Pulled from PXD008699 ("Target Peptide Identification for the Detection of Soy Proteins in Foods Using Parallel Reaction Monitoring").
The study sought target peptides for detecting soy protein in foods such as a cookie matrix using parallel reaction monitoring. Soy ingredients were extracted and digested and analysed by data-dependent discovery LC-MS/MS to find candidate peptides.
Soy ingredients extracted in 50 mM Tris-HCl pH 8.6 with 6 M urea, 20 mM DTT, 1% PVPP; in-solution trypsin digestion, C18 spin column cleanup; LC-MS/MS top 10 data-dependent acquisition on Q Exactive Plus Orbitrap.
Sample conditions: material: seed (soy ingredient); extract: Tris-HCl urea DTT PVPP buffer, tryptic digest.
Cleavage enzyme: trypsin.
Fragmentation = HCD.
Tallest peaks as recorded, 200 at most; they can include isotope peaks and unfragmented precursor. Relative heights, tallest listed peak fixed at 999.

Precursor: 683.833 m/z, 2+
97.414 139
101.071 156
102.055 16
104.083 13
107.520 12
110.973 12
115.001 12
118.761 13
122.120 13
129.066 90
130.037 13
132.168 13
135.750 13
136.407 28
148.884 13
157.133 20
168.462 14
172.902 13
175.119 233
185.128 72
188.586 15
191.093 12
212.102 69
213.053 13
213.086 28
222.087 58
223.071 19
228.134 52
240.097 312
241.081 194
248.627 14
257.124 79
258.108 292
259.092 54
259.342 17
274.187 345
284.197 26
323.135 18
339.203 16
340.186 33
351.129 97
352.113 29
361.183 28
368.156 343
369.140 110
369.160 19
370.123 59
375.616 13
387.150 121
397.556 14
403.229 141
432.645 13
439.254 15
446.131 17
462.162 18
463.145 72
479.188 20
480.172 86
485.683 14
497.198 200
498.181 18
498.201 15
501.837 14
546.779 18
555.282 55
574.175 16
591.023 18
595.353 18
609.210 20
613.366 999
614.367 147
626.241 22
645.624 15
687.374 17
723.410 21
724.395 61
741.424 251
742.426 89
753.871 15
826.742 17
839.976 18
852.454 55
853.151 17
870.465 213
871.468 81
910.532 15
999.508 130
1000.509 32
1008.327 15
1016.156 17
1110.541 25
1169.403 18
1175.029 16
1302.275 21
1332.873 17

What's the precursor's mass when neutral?
Evaluating 2 × (m/z − 1.00728) gives 1365.651 Da.

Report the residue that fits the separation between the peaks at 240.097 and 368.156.
Spacing 128.059 -> glutamine (Q), residue mass 128.059.

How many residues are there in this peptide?
A total of 11 residues.

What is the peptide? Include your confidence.
(pyro)-QQQEEQPLEVR
Confidence: 99%
Also possible: -

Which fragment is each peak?
y1 (175.12) | y2 (274.19) | y3 (403.23) | y5 (613.37) | y6 (741.42) | y7 (870.47) | y8 (999.51) | b2 (240.10) | b3 (368.16) | b4 (497.20) | b5 (626.24) | y5-H2O (595.35) | y6-H2O (723.41) | y6-NH3 (724.40) | y7-H2O (852.45) | y9-NH3 (1110.54) | y9-H2O²⁺ (555.28) | b2-H2O (222.09) | b2-NH3 (223.07) | b3-NH3 (351.13) | b4-H2O (479.19) | b4-NH3 (480.17) | b5-NH3 (609.21) | a2 (212.10) | internal EE-H2O (241.08) | internal QQ (257.12) | internal QE (258.11) | internal EE (259.09) | internal QPL (339.20) | internal PLE (340.19) | internal QEE-H2O (369.14) | internal QEE (387.15) | internal PLEV (439.25) | Q immonium (101.07) | E immonium (102.06) | b3 13C (369.16) | b4 13C (498.20) | y5 13C (614.37) | y6 13C (742.43) | y7 13C (871.47) | y8 13C (1000.51)

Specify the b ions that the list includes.
b2, b3, b4 and b5.